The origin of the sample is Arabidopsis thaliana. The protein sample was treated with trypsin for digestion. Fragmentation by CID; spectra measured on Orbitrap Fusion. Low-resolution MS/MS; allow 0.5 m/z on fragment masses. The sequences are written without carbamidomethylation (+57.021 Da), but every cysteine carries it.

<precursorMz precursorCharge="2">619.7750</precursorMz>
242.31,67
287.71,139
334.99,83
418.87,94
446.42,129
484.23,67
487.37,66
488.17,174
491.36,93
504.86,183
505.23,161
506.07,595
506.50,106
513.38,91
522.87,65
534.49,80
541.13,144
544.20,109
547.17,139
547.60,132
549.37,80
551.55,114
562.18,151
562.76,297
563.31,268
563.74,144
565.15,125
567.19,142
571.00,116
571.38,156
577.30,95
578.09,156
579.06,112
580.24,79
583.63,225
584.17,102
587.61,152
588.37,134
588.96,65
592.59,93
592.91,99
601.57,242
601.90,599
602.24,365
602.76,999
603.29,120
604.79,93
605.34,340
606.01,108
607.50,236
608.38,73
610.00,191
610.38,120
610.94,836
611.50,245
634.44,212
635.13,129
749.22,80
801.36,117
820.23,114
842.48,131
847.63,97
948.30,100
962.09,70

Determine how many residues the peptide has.
Number of residues: 12.

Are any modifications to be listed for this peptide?
No modification to report.

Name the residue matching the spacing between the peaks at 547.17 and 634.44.
The gap is 87.27, which matches serine (S), residue mass 87.03.

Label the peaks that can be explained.
ion	m/z
precursor-H2O++	610.94
b_5	506.07
b_6	605.34
y_6	634.44
b_5-H2O	488.17
y_5	547.17
y_8 or b_8	820.23

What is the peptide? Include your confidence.
STETSVSQAAEE
Certainty: very strong
Lower-ranked matches: none in contention

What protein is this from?
MICOS complex subunit MIC10 (MIC10, Q8LAJ9), residues 88 to 99; number of other genes with the same peptide: 1.

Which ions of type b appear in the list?
b5 and b6.

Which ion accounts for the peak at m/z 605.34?
Ion: b_6. m/z: 605.34. Corresponds to the first 6 residues (STETSV), charge 1+.

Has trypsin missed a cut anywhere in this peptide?
None.